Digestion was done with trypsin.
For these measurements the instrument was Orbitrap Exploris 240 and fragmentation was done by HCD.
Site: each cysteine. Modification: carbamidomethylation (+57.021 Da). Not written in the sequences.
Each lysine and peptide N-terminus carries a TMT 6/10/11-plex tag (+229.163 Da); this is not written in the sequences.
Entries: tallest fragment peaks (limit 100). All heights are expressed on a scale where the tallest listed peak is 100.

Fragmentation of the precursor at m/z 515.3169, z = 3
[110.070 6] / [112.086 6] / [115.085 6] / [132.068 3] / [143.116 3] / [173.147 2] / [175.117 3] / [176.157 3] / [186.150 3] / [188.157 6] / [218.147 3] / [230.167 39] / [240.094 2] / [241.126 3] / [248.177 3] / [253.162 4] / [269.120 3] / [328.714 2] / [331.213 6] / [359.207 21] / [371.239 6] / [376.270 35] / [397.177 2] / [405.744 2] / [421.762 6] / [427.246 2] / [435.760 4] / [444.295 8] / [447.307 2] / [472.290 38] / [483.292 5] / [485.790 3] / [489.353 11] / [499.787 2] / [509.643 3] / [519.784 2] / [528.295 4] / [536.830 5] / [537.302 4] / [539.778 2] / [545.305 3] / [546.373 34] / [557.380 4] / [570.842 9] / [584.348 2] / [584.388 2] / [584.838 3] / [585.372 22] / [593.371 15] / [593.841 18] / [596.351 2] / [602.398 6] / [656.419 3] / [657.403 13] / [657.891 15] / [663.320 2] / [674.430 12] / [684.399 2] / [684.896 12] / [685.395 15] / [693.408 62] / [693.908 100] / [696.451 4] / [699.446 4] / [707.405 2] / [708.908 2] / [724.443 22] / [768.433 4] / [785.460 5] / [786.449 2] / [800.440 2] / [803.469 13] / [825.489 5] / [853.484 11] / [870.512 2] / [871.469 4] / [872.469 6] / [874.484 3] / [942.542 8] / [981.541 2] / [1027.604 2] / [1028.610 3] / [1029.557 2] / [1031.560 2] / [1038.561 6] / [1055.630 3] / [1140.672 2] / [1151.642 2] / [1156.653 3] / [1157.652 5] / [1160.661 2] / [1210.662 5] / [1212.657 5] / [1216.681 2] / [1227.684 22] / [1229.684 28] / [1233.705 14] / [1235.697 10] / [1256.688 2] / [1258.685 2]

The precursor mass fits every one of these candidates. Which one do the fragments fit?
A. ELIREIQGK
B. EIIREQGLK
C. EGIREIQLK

Answer: B
In terms of matched b and y ions, the counts are 12 for A, 16 for B and 6 for C.

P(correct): 0.99
Fragment ions: immonium R-NH3 at 112.09; tag ion at 230.17; a1 at 331.21; b1 at 359.21; b4 2+ at 371.24; y1 at 376.27; b5-NH3 2+ at 427.25; b5 2+ at 435.76; a2 at 444.30; b2 at 472.29; y2 at 489.35; b6 2+ at 499.79; parent-NH3 3+ at 509.64; b7-NH3 2+ at 519.78; b7 2+ at 528.30; y7 2+ at 536.83; y3 at 546.37; a3 at 557.38; b8 2+ at 584.84; b3 at 585.37; y8 2+ at 593.37; y4-H2O at 656.42; y4-NH3 at 657.40; y4 at 674.43; b4-NH3 at 724.44; y5-H2O at 785.46; y5-NH3 at 786.45; y5 at 803.47; b5-NH3 at 853.48; b5 at 870.51; y6-NH3 at 942.54; b6-NH3 at 981.54; b7-NH3 at 1038.56; y7-NH3 at 1055.63; b8-NH3 at 1151.64